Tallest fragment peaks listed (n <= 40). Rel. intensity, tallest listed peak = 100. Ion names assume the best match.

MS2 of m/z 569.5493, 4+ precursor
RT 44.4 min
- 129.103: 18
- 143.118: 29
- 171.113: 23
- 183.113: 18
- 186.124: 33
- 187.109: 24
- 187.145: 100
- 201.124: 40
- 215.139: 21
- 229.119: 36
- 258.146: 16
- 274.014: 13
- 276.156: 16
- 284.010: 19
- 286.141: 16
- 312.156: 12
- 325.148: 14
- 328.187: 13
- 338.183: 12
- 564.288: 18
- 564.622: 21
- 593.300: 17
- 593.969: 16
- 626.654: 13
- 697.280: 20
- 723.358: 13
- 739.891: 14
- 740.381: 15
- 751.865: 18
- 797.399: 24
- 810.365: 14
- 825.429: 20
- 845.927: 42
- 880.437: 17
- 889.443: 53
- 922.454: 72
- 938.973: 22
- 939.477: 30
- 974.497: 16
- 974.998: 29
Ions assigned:
* 276.156 = y2 +EK
* 739.891 = y12(2+)
* 845.927 = y14(2+) +PD
* 564.288 = y14(3+)
* 889.443 = y15(2+) +S
* 593.300 = y15(3+)
* 938.973 = y16(2+) +V
* 974.497 = y17(2+) +A
* 229.119 = b2 +LD
* 328.187 = b3 +V
* 797.399 = b8
* 129.103 = y1-H2O
* 258.146 = y2-H2O
* 880.437 = y15-H2O(2+)
* 201.124 = a2
* 286.141 = int(DVA)
* 564.622 = y14(3+) isotope
* 939.477 = y16(2+) isotope
* 974.998 = y17(2+) isotope
Rank 1: LDVAVSPDDRFILTADRDEK 90%
Mods: none
Theoretical neutral mass: 2274.1492 Da
Intensity explained: 47%
Cleavages seen: 7 of 19
Source protein: tRNA (guanine-N(7)-)-methyltransferase non-catalytic subunit WDR4 (WDR4, P57081)
Protein's organism: Homo sapiens
Neutral mass: 2274.168 Da
Residues whose order the peaks leave open: L1-D2, P7-D8, D9-D18, E19-K20

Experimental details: Species sampled: Homo sapiens. Fragmentation used: HCD.